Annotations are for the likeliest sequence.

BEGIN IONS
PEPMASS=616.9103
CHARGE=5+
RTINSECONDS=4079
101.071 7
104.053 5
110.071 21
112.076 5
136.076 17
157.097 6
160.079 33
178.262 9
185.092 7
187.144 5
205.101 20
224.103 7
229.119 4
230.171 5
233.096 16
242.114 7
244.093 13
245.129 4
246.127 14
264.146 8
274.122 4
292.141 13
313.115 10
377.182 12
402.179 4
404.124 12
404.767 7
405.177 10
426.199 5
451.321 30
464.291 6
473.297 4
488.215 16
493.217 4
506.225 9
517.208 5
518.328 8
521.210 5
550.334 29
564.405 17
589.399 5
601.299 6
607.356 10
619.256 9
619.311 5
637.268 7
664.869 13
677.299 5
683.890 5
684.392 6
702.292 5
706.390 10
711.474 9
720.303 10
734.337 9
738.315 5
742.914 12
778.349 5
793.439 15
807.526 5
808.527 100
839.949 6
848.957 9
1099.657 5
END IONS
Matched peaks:
mz,ion
808.53,y4+
451.32,y1+
550.33,y7++
110.07,imm H
205.10,a2+
136.08,imm Y
564.41,y2+
233.10,b2+
793.44,y12++
246.13,int(C(cam)I-CO)
244.09,int(DQ)
292.14,int(PGH)
664.87,y9++
404.12,int(DQC(cam))
742.91,y11++
720.30,b7-H2O+
405.18,int(PSGY)
607.36,y8++
848.96,y13-NH3++
711.47,y3+
506.23,int(PSGYT)
619.26,b6-H2O+
185.09,int(PS)
404.77,y4++
637.27,b6+
101.07,imm Q
224.10,int(PSG-H2O)
242.11,int(PSG)
157.10,int(GV)
426.20,int(VDNP)
1099.66,y7+
104.05,imm M
619.31,int(PSGYTL)
517.21,int(LDQC(cam))
738.32,b7+
473.30,y5++
229.12,int(LD)
274.12,int(C(cam)I)
402.18,int(QC(cam)I)
245.13,int(PF)
Match: MTPSGYTLDQC(cam)IQTGVDNPGHPFIK(tmtpro)
Assignment confidence: very strong, 99%
Formula: C129[13C]7H211N33[15N]2O42S2
Theoretical neutral mass: 3079.5068 Da
Precursor error: +2.7 ppm
Share of listed intensity explained: 73%
Cleavages seen: 13 of 24
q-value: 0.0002
Source protein: Creatine kinase S-type, mitochondrial (Ckmt2, Q6P8J7)
Protein positions: 80-104
Precursor neutral mass: 3079.515 Da

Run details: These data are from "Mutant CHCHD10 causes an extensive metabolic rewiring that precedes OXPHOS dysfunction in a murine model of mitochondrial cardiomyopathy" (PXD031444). Biological source: Mus musculus. Recorded for this sample: material: heart. The proteins underwent trypsin digestion. These are HCD spectra acquired on Orbitrap Fusion Lumos.